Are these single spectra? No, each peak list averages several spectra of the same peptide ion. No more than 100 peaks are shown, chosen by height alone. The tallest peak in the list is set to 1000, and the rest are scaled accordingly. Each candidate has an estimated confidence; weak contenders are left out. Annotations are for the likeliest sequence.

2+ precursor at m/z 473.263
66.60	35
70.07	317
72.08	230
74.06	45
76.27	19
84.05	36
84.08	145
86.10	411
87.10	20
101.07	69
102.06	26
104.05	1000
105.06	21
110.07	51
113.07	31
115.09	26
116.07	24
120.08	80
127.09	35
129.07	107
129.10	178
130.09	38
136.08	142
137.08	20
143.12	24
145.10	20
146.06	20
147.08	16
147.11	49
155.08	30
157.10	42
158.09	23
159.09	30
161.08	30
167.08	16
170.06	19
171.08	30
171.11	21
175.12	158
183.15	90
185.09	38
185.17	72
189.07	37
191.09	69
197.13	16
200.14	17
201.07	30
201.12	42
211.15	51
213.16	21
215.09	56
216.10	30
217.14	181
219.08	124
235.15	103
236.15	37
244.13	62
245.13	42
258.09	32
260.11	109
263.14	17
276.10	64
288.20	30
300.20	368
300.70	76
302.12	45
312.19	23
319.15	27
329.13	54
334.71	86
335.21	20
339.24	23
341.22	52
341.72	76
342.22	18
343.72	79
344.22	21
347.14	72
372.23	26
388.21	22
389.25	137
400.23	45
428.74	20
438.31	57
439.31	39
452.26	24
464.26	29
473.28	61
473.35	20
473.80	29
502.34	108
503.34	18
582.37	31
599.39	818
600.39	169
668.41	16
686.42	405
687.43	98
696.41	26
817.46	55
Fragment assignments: y1 at 175.12, y2 at 288.20, y3 at 389.25, y4 at 502.34, y5 at 599.39, y5^2 at 300.20, y6 at 686.42, y6^2 at 343.72, y7 at 817.46, b2 at 129.07, b3 at 260.11, b4 at 347.14, y1-17 at 158.09, y3-17 at 372.23, y5-17 at 582.37, y6-18 at 668.41, y6-18^2 at 334.71, y7-18^2 at 400.23, y8-18^2 at 428.74, b4-18 at 329.13, a2 at 101.07, a4 at 319.15, precursor-18^2 at 464.26, int SP-28 at 157.10, int GM-28 at 161.08, int SP-18 at 167.08, int PI-28 at 183.15, int SP at 185.09, int GM at 189.07, int MS-28 at 191.09, int MS-18 at 201.07, int PI at 211.15, int MS at 219.08, int GMS-18 at 258.09, int GMS at 276.10, int PIT at 312.19, imm P at 70.07, imm T at 74.06, imm L/I at 86.10, imm M at 104.05, imm L/I 13C at 87.10, imm M 13C at 105.06, y5^2 13C at 300.70, y6-18^2 13C at 335.21, y6^2 13C at 344.22, y4 13C at 503.34, y5 13C at 600.39, y6 13C at 687.43
Putative IDs:
* AGMSPITLR: 99%
Formula: C40H72N12O12S
Calculated mass: 944.5113 Da
Backbone bonds with an ion: 7 of 8
Residues whose order the peaks leave open: A1-G2

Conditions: The sample derives from Escherichia coli. The technique used to fragment the peptides was HCD.